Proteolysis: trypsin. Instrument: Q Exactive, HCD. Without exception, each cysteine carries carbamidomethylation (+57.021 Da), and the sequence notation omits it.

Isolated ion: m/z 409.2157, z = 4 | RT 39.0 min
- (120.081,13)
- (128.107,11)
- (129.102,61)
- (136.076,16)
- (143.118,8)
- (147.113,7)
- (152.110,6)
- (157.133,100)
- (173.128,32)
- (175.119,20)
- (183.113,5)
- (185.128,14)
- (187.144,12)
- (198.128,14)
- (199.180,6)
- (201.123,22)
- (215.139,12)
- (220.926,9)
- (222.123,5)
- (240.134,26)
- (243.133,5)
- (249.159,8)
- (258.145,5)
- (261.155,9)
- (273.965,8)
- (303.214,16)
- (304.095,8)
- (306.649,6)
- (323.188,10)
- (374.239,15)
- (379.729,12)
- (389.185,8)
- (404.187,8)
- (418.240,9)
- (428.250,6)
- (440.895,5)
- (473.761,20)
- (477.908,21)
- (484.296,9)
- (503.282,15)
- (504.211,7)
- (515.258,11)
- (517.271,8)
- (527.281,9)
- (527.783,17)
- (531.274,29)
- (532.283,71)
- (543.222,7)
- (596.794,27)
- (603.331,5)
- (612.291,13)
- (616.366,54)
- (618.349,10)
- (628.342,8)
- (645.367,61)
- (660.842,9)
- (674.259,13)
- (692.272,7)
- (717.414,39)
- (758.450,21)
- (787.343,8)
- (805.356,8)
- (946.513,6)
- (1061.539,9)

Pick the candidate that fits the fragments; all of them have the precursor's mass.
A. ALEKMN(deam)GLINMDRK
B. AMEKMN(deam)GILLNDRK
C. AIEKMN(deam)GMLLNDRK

C; AIEKMN(deam)GMLLNDRK. Match counts for b and y ions: 12 for A, 9 for B and 17 for C.

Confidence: almost certain, 99%
Ions assigned: 147.113 (y(1)) | 303.214 (y(2)) | 152.110 (y(2)^2+) | 418.240 (y(3)) | 532.283 (y(4)) | 645.367 (y(5)) | 323.188 (y(5)^2+) | 758.450 (y(6)) | 379.729 (y(6)^2+) | 946.513 (y(8)) | 473.761 (y(8)^2+) | 1061.539 (y(9)) | 531.274 (y(9)^2+) | 596.794 (y(10)^2+) | 660.842 (y(11)^2+) | 440.895 (y(11)^3+) | 185.128 (b(2)) | 129.102 (y(1)-18) | 515.258 (y(4)-17) | 628.342 (y(5)-17) | 157.133 (a(2)) | 215.139 (IE-28 internal) | 240.134 (EK-18 internal) | 243.133 (IE internal) | 258.145 (EK internal) | 304.095 (MN(deam)G internal) | 389.185 (EKM internal) | 504.211 (EKMN(deam) internal)